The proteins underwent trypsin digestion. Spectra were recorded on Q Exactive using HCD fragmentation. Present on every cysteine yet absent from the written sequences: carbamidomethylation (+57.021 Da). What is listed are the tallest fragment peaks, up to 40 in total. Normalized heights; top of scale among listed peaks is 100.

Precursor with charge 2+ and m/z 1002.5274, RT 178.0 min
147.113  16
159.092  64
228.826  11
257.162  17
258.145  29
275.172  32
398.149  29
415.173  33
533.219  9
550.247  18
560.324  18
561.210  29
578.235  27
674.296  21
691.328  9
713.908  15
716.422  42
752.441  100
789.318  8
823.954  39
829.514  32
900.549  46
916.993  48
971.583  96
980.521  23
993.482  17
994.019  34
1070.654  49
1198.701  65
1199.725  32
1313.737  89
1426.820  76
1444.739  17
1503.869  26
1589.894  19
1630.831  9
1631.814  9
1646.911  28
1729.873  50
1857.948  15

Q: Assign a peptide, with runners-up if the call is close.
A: GNWGYLDQVAALRWVQK
Confidence in the match: 99%
Also possible: none

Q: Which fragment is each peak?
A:
y1: 147.113
immonium W: 159.092
y2-H2O: 257.162
y2-NH3: 258.145
y2: 275.172
b4-NH3: 398.149
b4: 415.173
a5: 550.247
y4: 560.324
b5-NH3: 561.210
b5: 578.235
b6-NH3: 674.296
b6: 691.328
y12²⁺: 713.908
y5: 716.422
b7-NH3: 789.318
y14²⁺: 823.954
y6: 829.514
y7: 900.549
y15²⁺: 916.993
y8: 971.583
parent-NH3²⁺: 994.019
y9: 1070.654
y10: 1198.701
y11: 1313.737
y12: 1426.820
b13: 1444.739
y13: 1589.894
b14: 1630.831
y14: 1646.911
b15: 1729.873
b16: 1857.948